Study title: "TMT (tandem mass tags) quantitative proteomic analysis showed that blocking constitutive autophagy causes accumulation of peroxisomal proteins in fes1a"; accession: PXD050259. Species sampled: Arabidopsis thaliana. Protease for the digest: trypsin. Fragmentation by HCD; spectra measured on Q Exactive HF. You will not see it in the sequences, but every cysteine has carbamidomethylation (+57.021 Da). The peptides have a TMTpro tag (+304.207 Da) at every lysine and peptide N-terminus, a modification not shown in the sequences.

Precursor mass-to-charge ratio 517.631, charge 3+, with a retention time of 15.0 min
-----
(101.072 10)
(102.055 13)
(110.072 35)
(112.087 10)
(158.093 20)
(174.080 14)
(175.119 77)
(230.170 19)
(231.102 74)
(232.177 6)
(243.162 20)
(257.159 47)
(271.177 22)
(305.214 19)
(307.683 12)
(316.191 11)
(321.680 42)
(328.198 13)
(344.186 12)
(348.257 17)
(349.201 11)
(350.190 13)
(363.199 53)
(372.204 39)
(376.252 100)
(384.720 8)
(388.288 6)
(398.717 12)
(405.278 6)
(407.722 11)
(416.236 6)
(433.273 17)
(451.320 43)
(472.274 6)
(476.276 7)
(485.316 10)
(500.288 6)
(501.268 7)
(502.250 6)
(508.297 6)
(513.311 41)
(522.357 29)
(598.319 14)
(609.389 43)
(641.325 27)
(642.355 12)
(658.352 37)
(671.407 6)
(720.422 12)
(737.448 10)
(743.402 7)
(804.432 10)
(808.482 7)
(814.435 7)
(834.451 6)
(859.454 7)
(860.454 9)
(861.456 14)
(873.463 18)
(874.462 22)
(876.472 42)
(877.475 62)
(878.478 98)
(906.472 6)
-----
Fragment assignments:
* 101.072 = immonium Q
* 102.055 = immonium E
* 110.072 = immonium H
* 257.159 = b2(2+)
* 305.214 = cleaved tag
* 321.680 = b3(2+)
* 348.257 = a1
* 363.199 = b4-H2O(2+)
* 372.204 = b4(2+)
* 376.252 = b1
* 398.717 = b5-H2O(2+)
* 407.722 = b5(2+)
* 451.320 = y1
* 485.316 = a2
* 513.311 = b2
* 522.357 = y2
* 609.389 = y3
* 642.355 = b3
* 720.422 = y4-NH3
* 737.448 = y4
* 743.402 = b4
* 808.482 = y5
* 814.435 = b5
Leading candidate: AHETAQSAK
Assignment confidence: 99%
Backbone bonds with an ion: 8 of 8; Measured neutral mass: 1549.871 Da